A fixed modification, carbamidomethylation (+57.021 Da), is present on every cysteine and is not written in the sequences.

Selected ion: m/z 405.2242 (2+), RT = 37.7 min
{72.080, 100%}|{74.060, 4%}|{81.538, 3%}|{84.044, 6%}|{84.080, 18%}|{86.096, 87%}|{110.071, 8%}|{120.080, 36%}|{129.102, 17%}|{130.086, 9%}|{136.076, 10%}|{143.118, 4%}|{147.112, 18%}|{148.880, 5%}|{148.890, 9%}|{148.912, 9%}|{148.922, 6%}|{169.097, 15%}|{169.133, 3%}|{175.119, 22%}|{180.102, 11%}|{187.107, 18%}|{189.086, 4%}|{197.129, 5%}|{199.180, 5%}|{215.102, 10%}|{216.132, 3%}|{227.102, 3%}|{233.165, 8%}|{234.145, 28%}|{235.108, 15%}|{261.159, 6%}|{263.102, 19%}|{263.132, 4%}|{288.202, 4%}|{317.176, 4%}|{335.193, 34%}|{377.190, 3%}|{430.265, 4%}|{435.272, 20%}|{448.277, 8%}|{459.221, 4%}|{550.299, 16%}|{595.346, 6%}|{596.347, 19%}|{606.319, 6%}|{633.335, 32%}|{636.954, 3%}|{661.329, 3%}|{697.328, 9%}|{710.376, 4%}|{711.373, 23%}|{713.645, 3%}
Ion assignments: 72.080 (imm V), 74.060 (imm T), 84.080 (imm K-NH3), 86.096 (imm L/I), 120.080 (imm F), 129.102 (y1-H2O), 130.086 (y1-NH3), 147.112 (y1), 187.107 (a2), 189.086 (internal TS), 215.102 (b2), 216.132 (y2-H2O), 233.165 (internal FL-CO), 234.145 (y2), 235.108 (internal DF-CO), 261.159 (internal FL), 263.102 (internal DF), 335.193 (y3), 430.265 (y4-H2O), 448.277 (y4), 595.346 (y5), 710.376 (y6)
Candidates, best first:
1) VDFLTSK | secure, 99%
Modified residues: none
Monoisotopic mass: 808.4331 Da
Error: +1.0 ppm
Matched intensity: 62%
Bond coverage: 6 of 6
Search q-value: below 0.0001
Source protein: RNA helicase (TGME49_250770, A0A125YLG2)
Species: Toxoplasma gondii
Precursor neutral mass: 808.434 Da
Order taken from the database: none

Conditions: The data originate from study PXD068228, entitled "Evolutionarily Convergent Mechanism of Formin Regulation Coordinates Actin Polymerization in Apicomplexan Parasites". The biological material was derived from Toxoplasma gondii ME49. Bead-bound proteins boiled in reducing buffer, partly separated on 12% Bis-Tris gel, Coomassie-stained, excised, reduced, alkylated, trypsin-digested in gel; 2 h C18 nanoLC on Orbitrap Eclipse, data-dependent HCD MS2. Conditions of this sample: strain: ME49; extract: in-gel tryptic digest. Peptides were produced with trypsin as the protease. For these measurements the instrument was Orbitrap Eclipse.